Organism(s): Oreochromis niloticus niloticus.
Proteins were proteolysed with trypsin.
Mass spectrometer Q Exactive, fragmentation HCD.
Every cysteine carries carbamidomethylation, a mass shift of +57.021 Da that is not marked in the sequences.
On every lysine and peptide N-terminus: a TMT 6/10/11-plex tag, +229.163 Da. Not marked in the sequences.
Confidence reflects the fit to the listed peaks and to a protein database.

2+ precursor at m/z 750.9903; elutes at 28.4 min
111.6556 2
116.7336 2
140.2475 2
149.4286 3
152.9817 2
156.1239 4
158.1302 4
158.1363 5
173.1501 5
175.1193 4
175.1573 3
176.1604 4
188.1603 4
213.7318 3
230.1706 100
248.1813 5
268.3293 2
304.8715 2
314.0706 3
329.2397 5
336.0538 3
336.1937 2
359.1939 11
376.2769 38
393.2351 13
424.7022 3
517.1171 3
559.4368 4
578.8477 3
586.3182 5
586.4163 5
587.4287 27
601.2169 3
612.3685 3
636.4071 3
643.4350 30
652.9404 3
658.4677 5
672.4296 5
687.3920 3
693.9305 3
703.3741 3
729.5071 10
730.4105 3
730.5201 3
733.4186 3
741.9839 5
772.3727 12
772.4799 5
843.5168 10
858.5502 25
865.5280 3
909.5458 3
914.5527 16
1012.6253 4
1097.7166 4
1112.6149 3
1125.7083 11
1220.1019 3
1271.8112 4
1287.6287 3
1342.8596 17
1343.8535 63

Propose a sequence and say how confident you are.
{"KAAEGPLK": 0.99}

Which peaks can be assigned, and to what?
376.2769 -> y1 | 586.4163 -> y3 | 643.4350 -> y4 | 772.4799 -> y5 | 843.5168 -> y6 | 914.5527 -> y7 | 587.4287 -> b1 | 658.4677 -> b2 | 729.5071 -> b3 | 858.5502 -> b4 | 1012.6253 -> b6 | 1125.7083 -> b7 | 559.4368 -> a1 | 1097.7166 -> a7 | 741.9839 -> p-H2O^2 | 230.1706 -> intact tag